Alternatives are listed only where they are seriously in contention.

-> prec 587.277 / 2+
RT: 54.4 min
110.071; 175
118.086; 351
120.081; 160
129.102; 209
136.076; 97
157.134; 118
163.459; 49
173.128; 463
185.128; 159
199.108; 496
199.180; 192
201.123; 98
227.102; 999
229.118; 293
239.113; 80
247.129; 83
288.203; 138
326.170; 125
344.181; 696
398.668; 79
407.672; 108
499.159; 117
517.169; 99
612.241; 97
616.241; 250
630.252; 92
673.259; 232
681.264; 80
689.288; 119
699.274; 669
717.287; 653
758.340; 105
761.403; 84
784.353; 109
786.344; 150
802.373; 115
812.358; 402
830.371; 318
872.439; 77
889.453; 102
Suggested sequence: SLM[Oxidation]DH[Oxidation]TIPEV (moderate, 70%); or anything else (very weak, 30%)
Precursor neutral mass: 1172.539 Da
Peak labels: y_1 at 118.09 | y_2 at 247.13 | y_3 at 344.18 | b_2 at 201.12 | b_5 at 616.24 | b_6 at 717.29 | b_7 at 830.37 | y_2-H2O at 229.12 | y_3-H2O at 326.17 | b_6-H2O at 699.27 | b_7-H2O at 812.36 | a_2 at 173.13 | a_6 at 689.29 | a_7 at 802.37 | int. PE-CO at 199.11 | int. PE at 227.10 | int. M[Oxidation]DH[Oxidation]T at 517.17 | imm. H at 110.07

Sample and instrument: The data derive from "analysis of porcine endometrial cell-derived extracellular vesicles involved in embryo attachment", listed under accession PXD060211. This sample is of Sus scrofa domesticus origin. Recorded for this sample: strain: primary endometrial cells; material: extracellular vesicles from cell culture medium; medium: DMEM without fetal bovine serum. Proteins were subjected to digestion with trypsin. Acquired on Q Exactive.